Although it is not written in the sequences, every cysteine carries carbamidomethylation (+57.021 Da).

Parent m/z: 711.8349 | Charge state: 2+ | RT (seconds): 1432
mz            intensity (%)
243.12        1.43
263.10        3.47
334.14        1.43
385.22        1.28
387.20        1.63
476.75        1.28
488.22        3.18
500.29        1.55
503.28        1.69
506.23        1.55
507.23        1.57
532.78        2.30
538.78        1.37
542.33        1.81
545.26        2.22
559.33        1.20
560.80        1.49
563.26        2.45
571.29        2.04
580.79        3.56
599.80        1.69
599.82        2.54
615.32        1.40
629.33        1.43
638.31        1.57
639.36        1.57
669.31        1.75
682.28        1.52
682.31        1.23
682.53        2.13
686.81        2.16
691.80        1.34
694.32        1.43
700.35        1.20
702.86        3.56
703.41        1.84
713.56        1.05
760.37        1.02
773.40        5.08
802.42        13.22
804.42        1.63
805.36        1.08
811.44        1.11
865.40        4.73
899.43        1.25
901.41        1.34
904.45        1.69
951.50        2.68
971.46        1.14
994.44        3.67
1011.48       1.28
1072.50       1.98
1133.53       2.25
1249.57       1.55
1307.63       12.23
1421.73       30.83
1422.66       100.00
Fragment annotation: 559.33 (y4); 802.42 (y7); 545.26 (y10^2); 580.79 (y11^2); 1307.63 (y12); 263.10 (b2); 334.14 (b3); 506.23 (b5); 1133.53 (b11); 385.22 (y3-H2O); 899.43 (y8-H2O); 971.46 (y9-NH3); 1072.50 (y10-NH3); 488.22 (b5-H2O); 1422.66 (precursor)
Leading candidate: DFATADGADRIDR 0.99
Mods: none | Molecular formula: C58H91N19O23 | Calculated mass: 1421.6535 Da | Matched intensity: 58% | Cleavages seen: 7 of 12 | Neutral mass: 1421.655 Da

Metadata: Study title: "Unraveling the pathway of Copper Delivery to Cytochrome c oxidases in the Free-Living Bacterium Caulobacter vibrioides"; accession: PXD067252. Sample: Caulobacter vibrioides NA1000. Sample details: strain: NA1000; material: whole cells. Proteins were digested with trypsin. Analysis was carried out on timsTOF Pro.